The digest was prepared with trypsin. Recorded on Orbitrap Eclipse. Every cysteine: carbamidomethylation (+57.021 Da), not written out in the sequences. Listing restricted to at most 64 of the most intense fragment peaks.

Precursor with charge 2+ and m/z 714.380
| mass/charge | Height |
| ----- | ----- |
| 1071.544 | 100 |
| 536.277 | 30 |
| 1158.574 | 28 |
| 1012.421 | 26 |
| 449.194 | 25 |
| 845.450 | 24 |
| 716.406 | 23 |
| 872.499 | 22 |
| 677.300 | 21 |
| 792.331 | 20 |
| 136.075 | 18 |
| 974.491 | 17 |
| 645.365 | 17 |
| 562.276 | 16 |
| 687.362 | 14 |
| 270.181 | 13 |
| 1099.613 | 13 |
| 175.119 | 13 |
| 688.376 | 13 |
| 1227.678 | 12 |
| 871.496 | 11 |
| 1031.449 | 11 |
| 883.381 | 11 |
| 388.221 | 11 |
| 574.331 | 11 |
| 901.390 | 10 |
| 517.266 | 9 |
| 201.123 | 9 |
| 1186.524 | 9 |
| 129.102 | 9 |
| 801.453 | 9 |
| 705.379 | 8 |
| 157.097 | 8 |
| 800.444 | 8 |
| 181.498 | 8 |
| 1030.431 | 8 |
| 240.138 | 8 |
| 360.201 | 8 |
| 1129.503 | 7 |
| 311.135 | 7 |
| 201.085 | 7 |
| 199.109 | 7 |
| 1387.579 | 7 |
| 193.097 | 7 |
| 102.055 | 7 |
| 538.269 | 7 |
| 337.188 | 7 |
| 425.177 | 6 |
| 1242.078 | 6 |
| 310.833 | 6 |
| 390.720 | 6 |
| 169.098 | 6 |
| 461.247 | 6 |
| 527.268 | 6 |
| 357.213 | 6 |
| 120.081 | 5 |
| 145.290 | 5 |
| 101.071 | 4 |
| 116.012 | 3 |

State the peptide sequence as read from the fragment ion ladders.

For the precursor at m/z 714.380 in charge state 2+, the neutral mass is 1426.745 Da.

The y ladder begins at 19.018 (water plus a proton) and is read from the C-terminus:
y1 175.119: +156.101 = R
y3 360.201: +185.082 = possibly A + N, or G + Q (order not shown)
y4 461.247: +101.046 = T
y5 574.331: +113.084 = L/I
y6 645.365: +71.034 = A
y7 716.406: +71.041 = A
y8 845.450: +129.044 = E
y9 974.491: +129.041 = E
y10 1071.544: +97.053 = P
y11 1158.574: +87.030 = S
From the last y ion to the whole peptide (MH+): 269.18 = possibly L/I + R (order not shown)

Reading the b ions from the N-terminus, with a proton (1.007) as the start:
b 157.097: +156.090 = possibly R, or G + V (order not shown)
b 270.181: +113.084 = L/I
b 357.213: +87.032 = S

The steps fix <156.090>LSPEEAALT<185.082>R, where a mass stands for residues that they leave open. Read L as L or I.

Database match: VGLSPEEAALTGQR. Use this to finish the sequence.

VG weighs 156.090, for the gap of 156.090.
GQ weighs 185.080, for the gap of 185.082.
Whole peptide: calculated 1426.742 Da, measured 1426.745.

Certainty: 0.99
Annotated peaks: 101.071 (imm. Q) | 102.055 (imm. E) | 129.102 (a2) | 157.097 (b2) | 175.119 (y1) | 201.085 (int(EA)) | 201.123 (int(LS)) | 270.181 (b3) | 357.213 (b4) | 360.201 (y3) | 461.247 (y4) | 527.268 (y10-H2O(2+)) | 536.277 (y10(2+)) | 574.331 (y5) | 645.365 (y6) | 705.379 (parent-H2O(2+)) | 716.406 (y7) | 845.450 (y8) | 974.491 (y9) | 1071.544 (y10) | 1158.574 (y11)
Further peaks fit a co-eluting peptide: EEEERLDEVGYDDIGGCR, 3+, precursor 714.31. Ions: 449.194 (y4) | 562.276 (y5) | 677.300 (y6) | 792.331 (y7) | 901.390 (b7) | 1012.421 (y9) | 1030.431 (b8) | 1129.503 (b9) | 1186.524 (b10)